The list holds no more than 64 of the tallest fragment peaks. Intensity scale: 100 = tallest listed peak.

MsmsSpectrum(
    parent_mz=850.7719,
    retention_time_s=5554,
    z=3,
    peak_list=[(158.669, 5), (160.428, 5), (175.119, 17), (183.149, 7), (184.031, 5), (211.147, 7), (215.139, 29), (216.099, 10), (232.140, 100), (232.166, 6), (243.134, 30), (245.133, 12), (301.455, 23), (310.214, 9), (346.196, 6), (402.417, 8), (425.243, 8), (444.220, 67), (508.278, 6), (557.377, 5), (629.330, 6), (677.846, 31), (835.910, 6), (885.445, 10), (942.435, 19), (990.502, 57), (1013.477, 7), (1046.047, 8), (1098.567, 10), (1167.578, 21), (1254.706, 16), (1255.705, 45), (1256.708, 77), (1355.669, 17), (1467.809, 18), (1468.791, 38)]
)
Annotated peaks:
ion	m/z
y1	175.12
a2	215.14
b2	243.13
PLV internal	310.21
b4-H2O	425.24
y16(2+)	835.91
y17(2+)	885.45
y9	942.44
y19(2+)	990.50
y11	1167.58
y13	1355.67
Peptide: ELLSQPLVDTVSTPKPGSENAPDR
Assignment confidence: 90%
Molecular formula: C109H180N30O40 | Error: -1.3 ppm | Explained intensity: 30% | Bonds covered: 8 of 23 | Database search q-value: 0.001 | Precursor neutral mass: 2549.294 Da

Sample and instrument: The specimen is from Sus scrofa domesticus. The proteins had been digested by trypsin. Measured on Q Exactive HF (HCD).